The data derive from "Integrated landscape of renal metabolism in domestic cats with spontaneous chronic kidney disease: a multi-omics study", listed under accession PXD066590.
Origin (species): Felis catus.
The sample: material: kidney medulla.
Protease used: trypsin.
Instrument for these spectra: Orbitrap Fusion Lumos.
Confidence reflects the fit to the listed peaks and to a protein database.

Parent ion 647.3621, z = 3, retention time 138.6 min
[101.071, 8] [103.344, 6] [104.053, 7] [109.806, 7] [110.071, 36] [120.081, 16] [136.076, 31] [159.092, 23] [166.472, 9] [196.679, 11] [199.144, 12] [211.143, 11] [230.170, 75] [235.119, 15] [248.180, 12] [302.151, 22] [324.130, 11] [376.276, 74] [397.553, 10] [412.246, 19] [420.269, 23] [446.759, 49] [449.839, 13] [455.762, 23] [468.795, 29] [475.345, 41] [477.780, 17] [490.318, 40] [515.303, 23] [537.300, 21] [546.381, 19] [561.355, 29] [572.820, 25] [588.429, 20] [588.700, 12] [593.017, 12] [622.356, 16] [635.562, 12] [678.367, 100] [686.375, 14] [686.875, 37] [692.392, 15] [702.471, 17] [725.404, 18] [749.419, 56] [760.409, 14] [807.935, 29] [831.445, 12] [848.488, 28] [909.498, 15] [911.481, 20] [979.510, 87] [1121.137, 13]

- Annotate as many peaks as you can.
  y1 at 376.276, y2 at 490.318, y3 at 561.355, y4 at 692.392, y5 at 749.419, y6 at 848.488, b3 at 515.303, b4 at 678.367, b7 at 979.510, int PFG at 302.151, imm M at 104.053, imm F at 120.081, imm Y at 136.076, tag ion at 230.170

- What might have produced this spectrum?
  [TMT6plex]-GEVYPFGIVGMANK[TMT6plex]
Certainty: 0.99

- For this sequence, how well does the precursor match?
  Theoretical m/z 647.3620; mass error +0.1 ppm.

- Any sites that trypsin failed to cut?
  No.